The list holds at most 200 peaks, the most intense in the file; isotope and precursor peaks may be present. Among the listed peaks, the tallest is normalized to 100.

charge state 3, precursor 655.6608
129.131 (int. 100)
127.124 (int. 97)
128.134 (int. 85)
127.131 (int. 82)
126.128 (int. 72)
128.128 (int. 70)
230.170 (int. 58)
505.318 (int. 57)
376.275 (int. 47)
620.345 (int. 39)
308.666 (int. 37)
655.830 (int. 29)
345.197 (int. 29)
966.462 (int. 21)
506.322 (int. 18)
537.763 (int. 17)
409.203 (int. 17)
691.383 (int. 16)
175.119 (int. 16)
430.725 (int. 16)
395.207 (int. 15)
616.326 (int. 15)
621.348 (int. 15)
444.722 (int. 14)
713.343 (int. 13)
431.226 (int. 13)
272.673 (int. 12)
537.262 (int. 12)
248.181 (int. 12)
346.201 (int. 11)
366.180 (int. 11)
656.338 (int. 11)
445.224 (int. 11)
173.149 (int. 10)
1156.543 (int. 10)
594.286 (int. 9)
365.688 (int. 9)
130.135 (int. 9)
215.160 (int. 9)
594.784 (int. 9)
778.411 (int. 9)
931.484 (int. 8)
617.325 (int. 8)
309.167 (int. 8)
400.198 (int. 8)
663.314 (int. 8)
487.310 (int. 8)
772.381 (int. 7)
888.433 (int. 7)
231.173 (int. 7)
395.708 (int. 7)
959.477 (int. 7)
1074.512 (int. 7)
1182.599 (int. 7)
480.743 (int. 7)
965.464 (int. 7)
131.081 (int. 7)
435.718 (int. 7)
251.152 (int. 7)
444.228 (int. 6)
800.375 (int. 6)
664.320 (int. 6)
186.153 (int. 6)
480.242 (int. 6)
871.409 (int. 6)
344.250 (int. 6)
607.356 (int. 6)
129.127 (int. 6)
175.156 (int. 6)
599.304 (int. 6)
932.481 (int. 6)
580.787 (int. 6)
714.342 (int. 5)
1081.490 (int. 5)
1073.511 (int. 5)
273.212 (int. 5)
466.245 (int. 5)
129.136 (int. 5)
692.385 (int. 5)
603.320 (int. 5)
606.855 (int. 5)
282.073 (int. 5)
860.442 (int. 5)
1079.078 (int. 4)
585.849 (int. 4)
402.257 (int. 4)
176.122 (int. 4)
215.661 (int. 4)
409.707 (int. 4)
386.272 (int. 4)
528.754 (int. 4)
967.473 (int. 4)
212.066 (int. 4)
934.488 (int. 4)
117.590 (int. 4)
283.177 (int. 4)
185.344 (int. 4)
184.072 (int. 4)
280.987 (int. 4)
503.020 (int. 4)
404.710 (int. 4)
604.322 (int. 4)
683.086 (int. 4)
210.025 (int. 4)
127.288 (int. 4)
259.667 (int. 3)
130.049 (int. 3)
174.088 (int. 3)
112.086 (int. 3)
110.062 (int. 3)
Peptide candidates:
  [TMT6plex]-RDDNSAANNSAN[Deamidated]EK[TMT6plex] [0.99]
Monoisotopic mass: 1963.9601 Da
Precursor mass error: +0.2 ppm
Share of listed intensity explained: 71%
Protein: Eukaryotic translation initiation factor 4 gamma 2 (EIF4G2, P78344)
Species: Homo sapiens
Measured neutral mass: 1963.961 Da
Order not shown by the fragments: none
Annotation: 112.09 is immonium R-NH3, 126.13 is tag reporter, 127.12 is tag reporter, 127.13 is tag reporter, 128.13 is tag reporter, 128.13 is tag reporter, 129.13 is tag reporter, 129.13 is tag reporter, 129.14 is tag reporter, 130.14 is tag reporter, 230.17 is intact tag, 231.17 is intact tag iso1, 251.15 is b2^2+, 308.67 is b3^2+, 309.17 is b3^2+ iso1, 365.69 is b4^2+, 376.28 is y1, 386.27 is b1, 400.20 is b5-H2O^2+, 409.20 is b5^2+, 409.71 is b5^2+ iso1, 435.72 is b6-H2O^2+, 444.72 is b6^2+, 445.22 is b6^2+ iso1, 480.24 is b7^2+, 480.74 is b7^2+ iso1, 487.31 is y2-H2O, 505.32 is y2, 506.32 is y2 iso1, 528.75 is b8-NH3^2+, 537.26 is b8^2+, 594.29 is b9^2+, 594.78 is b9^2+ iso1, 599.30 is b3-NH3, 603.32 is y3-NH3, 604.32 is y3-NH3 iso1, 616.33 is b3, 617.33 is b3 iso1, 620.35 is y3, 621.35 is y3 iso1, 691.38 is y4, 692.39 is y4 iso1, 713.34 is b4-NH3, 714.34 is b4-NH3 iso1, 778.41 is y5, 800.38 is b5-NH3, 860.44 is a6, 871.41 is b6-NH3, 888.43 is b6, 931.48 is a7, 932.48 is a7 iso1, 959.48 is b7, 1073.51 is b8, 1074.51 is b8 iso1

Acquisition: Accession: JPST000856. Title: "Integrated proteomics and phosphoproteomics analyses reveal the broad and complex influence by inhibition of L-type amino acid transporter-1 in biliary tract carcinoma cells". The sample was sourced from Homo sapiens. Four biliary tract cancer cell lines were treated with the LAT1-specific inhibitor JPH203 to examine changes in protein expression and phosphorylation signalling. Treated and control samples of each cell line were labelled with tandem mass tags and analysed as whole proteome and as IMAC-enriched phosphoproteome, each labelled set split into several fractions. Proteins were proteolysed with trypsin. The measurements were made on Q Exactive.